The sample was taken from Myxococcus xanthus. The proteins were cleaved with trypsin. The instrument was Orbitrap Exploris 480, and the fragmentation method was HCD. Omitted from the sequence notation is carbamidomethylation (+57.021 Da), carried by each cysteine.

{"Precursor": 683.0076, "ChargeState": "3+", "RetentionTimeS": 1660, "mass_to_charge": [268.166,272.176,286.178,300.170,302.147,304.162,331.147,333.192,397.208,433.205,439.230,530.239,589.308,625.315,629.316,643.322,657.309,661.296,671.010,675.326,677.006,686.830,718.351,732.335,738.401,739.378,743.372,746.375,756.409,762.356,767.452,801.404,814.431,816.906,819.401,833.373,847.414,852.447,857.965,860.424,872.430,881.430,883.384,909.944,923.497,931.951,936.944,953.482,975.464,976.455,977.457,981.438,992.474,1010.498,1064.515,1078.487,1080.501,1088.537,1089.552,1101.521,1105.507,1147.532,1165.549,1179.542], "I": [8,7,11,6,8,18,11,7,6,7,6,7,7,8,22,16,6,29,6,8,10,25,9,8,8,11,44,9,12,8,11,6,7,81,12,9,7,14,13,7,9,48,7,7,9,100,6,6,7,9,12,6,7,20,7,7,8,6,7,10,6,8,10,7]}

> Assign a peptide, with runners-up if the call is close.
ALTEFLDRPELTPMEER, 0.99

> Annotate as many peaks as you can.
268.166 is b3-H2O+; 286.178 is b3+; 304.162 is y2+; 331.147 is y5++; 397.208 is b4-H2O+; 433.205 is y3+; 629.316 is y10++; 661.296 is y5+; 677.006 is precursor-H2O+++; 686.830 is y11++; 743.372 is y12++; 762.356 is y6+; 816.906 is y13++; 872.430 is b15++; 881.430 is y14++; 931.951 is y15++; 936.944 is b16++; 1101.521 is y9+

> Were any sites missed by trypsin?
None.

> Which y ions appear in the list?
y2, y3, y5, y6, y9, y10, y11, y12, y13, y14 and y15.

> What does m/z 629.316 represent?
m/z 629.316 is due to y10++, that is, the last 10 residues (RPELTPMEER), charge 2+.